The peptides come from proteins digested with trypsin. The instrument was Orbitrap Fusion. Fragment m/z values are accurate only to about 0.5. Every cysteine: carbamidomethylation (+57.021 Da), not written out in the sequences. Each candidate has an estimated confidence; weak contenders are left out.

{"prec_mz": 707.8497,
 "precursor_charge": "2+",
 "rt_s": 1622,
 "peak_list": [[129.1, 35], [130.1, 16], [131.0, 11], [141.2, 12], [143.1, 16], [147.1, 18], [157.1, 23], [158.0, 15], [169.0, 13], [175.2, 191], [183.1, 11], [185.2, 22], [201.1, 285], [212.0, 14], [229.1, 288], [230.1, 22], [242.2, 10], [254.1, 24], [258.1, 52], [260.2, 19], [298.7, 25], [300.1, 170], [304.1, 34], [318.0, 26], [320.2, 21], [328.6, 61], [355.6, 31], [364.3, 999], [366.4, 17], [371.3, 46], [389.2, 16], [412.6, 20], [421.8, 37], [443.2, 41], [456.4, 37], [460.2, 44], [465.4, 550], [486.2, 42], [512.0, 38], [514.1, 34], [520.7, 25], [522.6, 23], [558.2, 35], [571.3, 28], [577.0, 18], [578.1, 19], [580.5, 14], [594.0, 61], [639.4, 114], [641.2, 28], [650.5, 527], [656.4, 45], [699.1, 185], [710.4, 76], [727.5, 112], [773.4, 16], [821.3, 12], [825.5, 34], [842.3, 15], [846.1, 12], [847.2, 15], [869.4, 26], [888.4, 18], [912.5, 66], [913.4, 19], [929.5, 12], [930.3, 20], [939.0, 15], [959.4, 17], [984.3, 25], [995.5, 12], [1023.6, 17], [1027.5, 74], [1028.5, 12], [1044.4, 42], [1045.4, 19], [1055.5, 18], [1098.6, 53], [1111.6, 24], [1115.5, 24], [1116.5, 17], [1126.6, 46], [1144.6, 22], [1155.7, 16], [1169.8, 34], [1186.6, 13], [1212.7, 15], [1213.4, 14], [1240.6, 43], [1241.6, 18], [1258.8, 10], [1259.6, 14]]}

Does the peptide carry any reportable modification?
Negative.

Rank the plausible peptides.
DLAADSDAPVRER
Conf.: 0.99
Lower-ranked matches: nothing close

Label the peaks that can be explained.
157.1 = y1-H2O | 175.2 = y1 | 201.1 = a2 | 229.1 = b2 | 300.1 = b3 | 304.1 = y2 | 364.3 = y6(2+) | 371.3 = b4 | 421.8 = y7(2+) | 443.2 = y3-NH3 | 460.2 = y3 | 465.4 = y8(2+) | 486.2 = b5 | 558.2 = y10(2+) | 639.4 = y5-NH3 | 650.5 = y12(2+) | 656.4 = y5 | 699.1 = precursor-H2O(2+) | 710.4 = y6-NH3 | 727.5 = y6 | 912.5 = y8-NH3 | 913.4 = y8-NH3 iso1 | 1027.5 = y9-NH3 | 1028.5 = y9-NH3 iso1 | 1044.4 = y9 | 1045.4 = y9 iso1 | 1098.6 = y10-NH3 | 1111.6 = b11 | 1115.5 = y10 | 1116.5 = y10 iso1 | 1240.6 = b12 | 1241.6 = b12 iso1

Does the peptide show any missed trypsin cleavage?
1; cleavage was missed after R11.

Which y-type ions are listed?
y1, y2, y3, y5, y6, y7, y8, y9, y10 and y12.